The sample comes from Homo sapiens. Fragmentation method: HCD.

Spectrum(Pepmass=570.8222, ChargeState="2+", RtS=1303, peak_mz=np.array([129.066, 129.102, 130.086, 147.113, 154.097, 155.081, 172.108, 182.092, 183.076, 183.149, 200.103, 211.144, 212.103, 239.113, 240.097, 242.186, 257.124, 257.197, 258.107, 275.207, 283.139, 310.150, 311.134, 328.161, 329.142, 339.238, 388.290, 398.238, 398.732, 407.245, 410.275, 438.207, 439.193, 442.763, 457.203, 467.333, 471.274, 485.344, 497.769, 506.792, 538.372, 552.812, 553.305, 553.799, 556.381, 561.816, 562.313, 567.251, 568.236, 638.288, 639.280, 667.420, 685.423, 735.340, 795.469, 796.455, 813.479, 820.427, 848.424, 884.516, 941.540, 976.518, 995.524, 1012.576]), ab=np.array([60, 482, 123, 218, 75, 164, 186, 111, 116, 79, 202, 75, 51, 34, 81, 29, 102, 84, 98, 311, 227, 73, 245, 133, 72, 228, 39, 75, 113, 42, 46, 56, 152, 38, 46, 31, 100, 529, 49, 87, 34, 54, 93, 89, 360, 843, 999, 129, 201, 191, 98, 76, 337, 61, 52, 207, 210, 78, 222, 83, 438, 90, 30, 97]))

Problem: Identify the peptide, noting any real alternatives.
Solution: QAGAQEAPIKK
Match confidence: confident
Not ruled out: -

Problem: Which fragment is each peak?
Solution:
AG internal: 129.066
y1-H2O: 129.102
y1-NH3: 130.086
y1: 147.113
a2: 172.108
b2-H2O: 182.092
b2-NH3: 183.076
PI-CO internal: 183.149
b2: 200.103
PI internal: 211.144
b3-H2O: 239.113
b3-NH3: 240.097
IK internal: 242.186
b3: 257.124
y2-H2O: 257.197
QE internal: 258.107
y2: 275.207
b4-H2O: 310.150
b4-NH3: 311.134
b4: 328.161
AQE internal: 329.142
PIK internal: 339.238
y3: 388.290
y7-H2O^2: 398.238
y7-NH3^2: 398.732
y7^2: 407.245
APIK internal: 410.275
b5-H2O: 438.207
b5-NH3: 439.193
y8^2: 442.763
y4-H2O: 467.333
y9^2: 471.274
y4: 485.344
b10^2: 497.769
y10^2: 506.792
y5: 556.381
parent-H2O^2: 561.816
parent-NH3^2: 562.313
b6-H2O: 567.251
b6-NH3: 568.236
b7-H2O: 638.288
y6: 685.423
b8-H2O: 735.340
y7-H2O: 795.469
y7-NH3: 796.455
y7: 813.479
b9-H2O: 848.424
y8: 884.516
y9: 941.540
b10-H2O: 976.518
y10: 1012.576

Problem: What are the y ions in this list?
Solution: y1, y2, y3, y4, y5, y6, y7, y8, y9 and y10.

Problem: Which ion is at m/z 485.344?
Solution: The peak at m/z 485.344 is y4: the last 4 residues (PIKK), charge 1+.

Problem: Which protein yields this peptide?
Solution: Musculoskeletal embryonic nuclear protein 1 (MUSTN1, Q8IVN3), residues 3 to 13.

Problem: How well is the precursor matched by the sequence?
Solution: The expected m/z is 570.8222, making the error 0.0 ppm.